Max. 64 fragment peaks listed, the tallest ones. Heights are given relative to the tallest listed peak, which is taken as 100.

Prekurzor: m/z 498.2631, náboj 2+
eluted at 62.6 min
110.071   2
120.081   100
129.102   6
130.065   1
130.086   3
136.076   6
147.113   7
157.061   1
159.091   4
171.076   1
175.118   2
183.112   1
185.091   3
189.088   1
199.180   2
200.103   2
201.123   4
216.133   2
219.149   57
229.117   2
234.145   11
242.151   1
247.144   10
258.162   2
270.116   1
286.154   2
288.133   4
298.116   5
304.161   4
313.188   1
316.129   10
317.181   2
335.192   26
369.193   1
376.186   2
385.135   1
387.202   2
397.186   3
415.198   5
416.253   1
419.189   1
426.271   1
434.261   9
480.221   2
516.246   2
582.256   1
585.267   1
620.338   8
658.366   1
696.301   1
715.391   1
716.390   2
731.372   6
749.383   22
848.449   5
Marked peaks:
120.081  immonium F
219.149  a2
335.192  y3
749.383  y6
234.145  y2
247.144  b2
316.129  EW internal
434.261  y4
620.338  y5
147.113  y1
129.102  y1-H2O
731.372  y6-H2O
415.198  VEW internal
848.449  y7
298.116  EW-H2O internal
159.091  immonium W
201.123  VT internal
288.133  EW-CO internal
397.186  VEW-H2O internal
130.086  y1-NH3
286.154  WV internal
258.162  WV-CO internal
229.117  VE internal
216.133  y2-H2O
317.181  y3-H2O
387.202  WVT internal
376.186  b3
516.246  EWVT internal
369.193  WVT-H2O internal
171.076  TS-H2O internal
416.253  y4-H2O
183.112  VT-H2O internal
189.088  TS internal
Assignment: FVEWVTSK
Conf.: confident
Competing matches: n/a
Elemental formula: C48H70N10O13; Calculated monoisotopic mass: 994.5124 Da; Precursor mass error: -0.7 ppm; Backbone bonds with an ion: 7 of 7; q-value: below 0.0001; Protein match: ABC-type tungstate transport system, permease component (Rmet_0895, Q1LPZ5); Protein positions: 253-260; Observed mass: 994.512 Da; Residues whose order the peaks leave open: none

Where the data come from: Source organism: Cupriavidus metallidurans CH34. The sample: medium: Tris-buffered mineral salt medium with sodium gluconate. The enzyme used for digestion was trypsin. Instrument and fragmentation method: Orbitrap Exploris 480, HCD.